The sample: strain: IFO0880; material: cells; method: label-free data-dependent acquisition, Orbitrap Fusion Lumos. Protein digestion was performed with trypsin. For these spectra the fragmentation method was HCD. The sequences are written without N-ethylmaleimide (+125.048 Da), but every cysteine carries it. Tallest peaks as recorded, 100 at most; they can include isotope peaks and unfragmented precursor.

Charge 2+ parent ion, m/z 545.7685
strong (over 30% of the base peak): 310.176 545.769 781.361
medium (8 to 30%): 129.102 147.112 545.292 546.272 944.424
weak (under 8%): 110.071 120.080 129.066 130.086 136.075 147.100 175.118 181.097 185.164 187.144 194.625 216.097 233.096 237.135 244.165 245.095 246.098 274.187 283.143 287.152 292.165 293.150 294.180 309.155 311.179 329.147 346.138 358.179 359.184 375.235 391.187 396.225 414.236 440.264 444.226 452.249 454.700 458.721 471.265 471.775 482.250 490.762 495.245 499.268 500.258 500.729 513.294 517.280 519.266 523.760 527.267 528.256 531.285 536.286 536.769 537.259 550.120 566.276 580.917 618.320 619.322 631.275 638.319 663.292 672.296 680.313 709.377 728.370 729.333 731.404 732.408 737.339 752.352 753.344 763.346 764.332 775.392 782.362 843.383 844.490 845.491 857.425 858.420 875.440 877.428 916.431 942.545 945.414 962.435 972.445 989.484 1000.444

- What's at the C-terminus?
  K (lysine).

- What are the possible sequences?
    TNFRFDYK	confident, 99%

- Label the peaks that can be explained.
  y1	147.112
y2	310.176
y5	728.370
y6	875.440
y7	989.484
y7++	495.245
b2	216.097
b4	519.266
b6	781.361
b6++	391.187
b7	944.424
y1-H2O	129.102
y1-NH3	130.086
y2-H2O	292.165
y2-NH3	293.150
y6-H2O	857.425
y6-NH3	858.420
b3-NH3	346.138
b6-H2O	763.346
b6-NH3	764.332
a7	916.431
parent-H2O++	536.769
parent-NH3++	537.259
parent++	545.769
F immonium	120.080
Y immonium	136.075
y2 iso1	311.179
parent++ iso1	546.272
b6 iso1	782.362